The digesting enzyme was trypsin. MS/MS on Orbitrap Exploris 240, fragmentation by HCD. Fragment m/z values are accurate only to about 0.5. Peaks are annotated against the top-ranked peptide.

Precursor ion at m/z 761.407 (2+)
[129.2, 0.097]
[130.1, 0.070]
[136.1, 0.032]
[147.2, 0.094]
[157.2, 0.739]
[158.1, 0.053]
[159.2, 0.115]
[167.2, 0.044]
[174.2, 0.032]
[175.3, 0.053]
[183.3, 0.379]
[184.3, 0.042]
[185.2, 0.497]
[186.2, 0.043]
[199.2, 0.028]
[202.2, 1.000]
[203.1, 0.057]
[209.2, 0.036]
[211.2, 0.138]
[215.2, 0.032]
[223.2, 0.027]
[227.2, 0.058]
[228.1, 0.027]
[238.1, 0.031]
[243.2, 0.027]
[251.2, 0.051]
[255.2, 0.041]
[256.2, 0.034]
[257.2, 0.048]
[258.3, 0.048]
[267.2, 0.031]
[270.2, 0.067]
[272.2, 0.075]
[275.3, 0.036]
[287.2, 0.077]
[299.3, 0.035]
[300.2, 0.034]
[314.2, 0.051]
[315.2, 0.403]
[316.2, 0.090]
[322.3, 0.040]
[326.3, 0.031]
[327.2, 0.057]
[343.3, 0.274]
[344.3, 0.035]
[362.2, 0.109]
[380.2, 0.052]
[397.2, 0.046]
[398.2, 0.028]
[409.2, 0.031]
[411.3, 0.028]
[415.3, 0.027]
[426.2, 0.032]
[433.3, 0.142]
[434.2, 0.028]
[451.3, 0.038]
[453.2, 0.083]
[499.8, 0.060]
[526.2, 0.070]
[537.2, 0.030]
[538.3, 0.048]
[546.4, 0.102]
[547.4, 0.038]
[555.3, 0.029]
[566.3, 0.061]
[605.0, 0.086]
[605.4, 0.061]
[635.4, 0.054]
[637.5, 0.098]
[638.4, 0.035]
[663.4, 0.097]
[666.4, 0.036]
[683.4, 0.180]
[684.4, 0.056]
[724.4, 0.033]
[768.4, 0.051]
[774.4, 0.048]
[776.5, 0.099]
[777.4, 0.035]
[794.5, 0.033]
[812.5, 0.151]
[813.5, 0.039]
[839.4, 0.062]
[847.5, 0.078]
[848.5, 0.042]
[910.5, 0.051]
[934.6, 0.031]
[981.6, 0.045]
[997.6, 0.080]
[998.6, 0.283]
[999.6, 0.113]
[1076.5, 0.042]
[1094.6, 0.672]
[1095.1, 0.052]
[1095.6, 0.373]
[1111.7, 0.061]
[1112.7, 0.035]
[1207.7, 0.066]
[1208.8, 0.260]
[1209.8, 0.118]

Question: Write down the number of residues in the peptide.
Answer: The peptide has 13 residues.

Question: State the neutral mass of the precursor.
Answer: Taking the proton mass 1.00728 off the m/z and then multiplying by 2 gives 1520.799 Da.

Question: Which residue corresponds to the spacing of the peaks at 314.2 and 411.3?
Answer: The gap amounts to 97.1; the matching residue is proline (P) at residue mass 97.1.

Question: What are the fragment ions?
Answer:
- 147.2: y1 +K
- 275.3: y2 +Q
- 362.2: y3 +S
- 433.3: y4 +A
- 546.4: y5 +L
- 683.4: y6 +H
- 812.5: y7 +E
- 998.6: y8 +W
- 1111.7: y9 +I
- 1208.8: y10 +P
- 605.0: y10 2+
- 185.2: b2 +AL
- 314.2: b3 +E
- 411.3: b4 +P
- 839.4: b7 +IWE
- 129.2: y1-H2O
- 257.2: y2-H2O
- 258.3: y2-NH3
- 415.3: y4-H2O
- 794.5: y7-H2O
- 981.6: y8-NH3
- 1094.6: y9-NH3
- 167.2: b2-H2O
- 157.2: a2
- 159.2: imm. W
- 434.2: y4 isotope
- 547.4: y5 isotope
- 684.4: y6 isotope
- 813.5: y7 isotope
- 999.6: y8 isotope
- 1112.7: y9 isotope
- 1209.8: y10 isotope

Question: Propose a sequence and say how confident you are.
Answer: ALEPIWEHLASQK
Probability correct: 0.99

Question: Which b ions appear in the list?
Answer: b2, b3, b4 and b7.

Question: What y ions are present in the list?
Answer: y1, y2, y3, y4, y5, y6, y7, y8, y9 and y10.

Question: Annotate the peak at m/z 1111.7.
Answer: The peak at m/z 1111.7 is assigned to y9, which represents the last 9 residues (IWEHLASQK), charge 1+.